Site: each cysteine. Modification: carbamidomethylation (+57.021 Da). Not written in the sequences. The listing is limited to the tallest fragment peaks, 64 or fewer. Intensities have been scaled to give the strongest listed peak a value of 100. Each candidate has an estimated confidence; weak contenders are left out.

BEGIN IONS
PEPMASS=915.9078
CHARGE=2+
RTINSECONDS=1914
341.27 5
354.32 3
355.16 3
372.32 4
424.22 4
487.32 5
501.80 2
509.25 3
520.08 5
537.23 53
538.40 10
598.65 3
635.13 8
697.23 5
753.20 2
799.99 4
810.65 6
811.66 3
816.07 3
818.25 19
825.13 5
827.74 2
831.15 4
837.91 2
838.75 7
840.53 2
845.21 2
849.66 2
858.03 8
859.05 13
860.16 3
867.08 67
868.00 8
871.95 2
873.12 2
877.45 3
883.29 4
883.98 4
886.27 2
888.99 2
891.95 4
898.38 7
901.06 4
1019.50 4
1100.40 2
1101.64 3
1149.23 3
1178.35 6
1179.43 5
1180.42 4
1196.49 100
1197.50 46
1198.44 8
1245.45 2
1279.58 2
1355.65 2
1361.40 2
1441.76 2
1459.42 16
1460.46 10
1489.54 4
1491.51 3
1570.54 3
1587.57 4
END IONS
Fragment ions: 372.32 is y3+ +QPK | 487.32 is y4+ +D | 501.80 is y8++ | 1196.49 is y10+ +PP | 1491.51 is y12+ +NT[Phospho] | 859.05 is y14++ +PE | 635.13 is b5+ | 1245.45 is b10+ | 1459.42 is b12+ +VD | 1587.57 is b13+ +Q | 355.16 is y3-NH3+ | 1178.35 is y10-H2O+ | 1279.58 is y11-H3PO4+ | 537.23 is b5-H3PO4+ | 1019.50 is b9-H3PO4+ | 1100.40 is b9-NH3+ | 1361.40 is b12-H3PO4+ | 1489.54 is b13-H3PO4+ | 1570.54 is b13-NH3+ | 867.08 is precursor-H3PO4++ | 538.40 is b5-H3PO4+ M+1 | 1197.50 is y10+ M+1 | 1460.46 is b12+ M+1
Top hit: LPENT[Phospho]PPCQQVDQPK
Match confidence: 99%
Mods: phosphorylation on T5
Chemical formula: C74H120N21O29PS
Share of listed intensity explained: 68%
Bonds covered: 8 of 14
Source protein: mRNA cap guanine-N(7) methyltransferase (Rnmt, Q9D0L8)
Location: 30-44
Species: Mus musculus
Measured neutral mass: 1829.801 Da
Residues the ladder does not order: P2-E3, N4-T5, C8-Q10, P14-K15

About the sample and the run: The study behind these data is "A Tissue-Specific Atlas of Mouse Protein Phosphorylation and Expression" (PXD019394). The sample was obtained from Mus musculus. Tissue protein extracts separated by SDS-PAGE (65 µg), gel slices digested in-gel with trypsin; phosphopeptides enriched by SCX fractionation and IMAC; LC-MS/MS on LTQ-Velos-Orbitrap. Sample details: run type: fraction series; material: testis; extract: phosphopeptides, SCX-IMAC enrichment; fraction: 4. Digested with trypsin. Fragmentation: CID. Fragment masses are of low resolution, good to about 0.5 m/z.